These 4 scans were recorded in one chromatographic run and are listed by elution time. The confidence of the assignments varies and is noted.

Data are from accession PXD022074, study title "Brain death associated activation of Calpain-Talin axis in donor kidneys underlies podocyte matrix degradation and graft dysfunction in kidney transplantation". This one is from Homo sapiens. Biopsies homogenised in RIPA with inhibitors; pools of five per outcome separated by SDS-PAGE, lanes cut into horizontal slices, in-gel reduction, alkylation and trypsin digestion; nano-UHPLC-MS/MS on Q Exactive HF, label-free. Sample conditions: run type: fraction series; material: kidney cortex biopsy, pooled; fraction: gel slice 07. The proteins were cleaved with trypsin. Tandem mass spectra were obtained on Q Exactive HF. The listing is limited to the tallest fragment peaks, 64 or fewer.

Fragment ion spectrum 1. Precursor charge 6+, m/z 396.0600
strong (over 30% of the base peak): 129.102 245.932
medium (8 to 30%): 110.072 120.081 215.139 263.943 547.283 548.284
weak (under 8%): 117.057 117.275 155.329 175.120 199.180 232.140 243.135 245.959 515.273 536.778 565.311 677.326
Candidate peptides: no peptide assigned
Observed mass: 2370.316 Da

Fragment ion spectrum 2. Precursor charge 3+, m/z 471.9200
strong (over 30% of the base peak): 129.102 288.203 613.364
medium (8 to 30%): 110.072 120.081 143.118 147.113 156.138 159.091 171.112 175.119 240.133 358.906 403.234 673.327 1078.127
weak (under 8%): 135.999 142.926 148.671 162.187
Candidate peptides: no reliable match
Observed mass: 1412.738 Da

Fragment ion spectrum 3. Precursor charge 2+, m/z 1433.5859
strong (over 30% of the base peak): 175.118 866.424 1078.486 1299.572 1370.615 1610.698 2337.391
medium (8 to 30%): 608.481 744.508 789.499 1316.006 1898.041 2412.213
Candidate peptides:
1. DGSDYEGWC(+57.02)WPGSAGYPDFTNPTMR (prob. 0.60)
Observed mass: 2865.157 Da
Ions assigned: 175.118 is y1+ | 866.424 is y7+ | 1078.486 is y9+ | 1610.698 is y15+

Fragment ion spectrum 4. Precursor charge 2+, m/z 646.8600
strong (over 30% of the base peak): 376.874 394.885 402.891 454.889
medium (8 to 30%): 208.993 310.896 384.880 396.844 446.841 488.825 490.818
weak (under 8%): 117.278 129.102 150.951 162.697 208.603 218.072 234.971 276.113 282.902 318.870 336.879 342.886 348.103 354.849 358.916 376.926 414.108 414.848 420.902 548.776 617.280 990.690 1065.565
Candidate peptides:
1. KVLSWPFLM(+15.99)R (prob. 0.30)
Observed mass: 1291.705 Da
Ions assigned: 1065.565 is y8+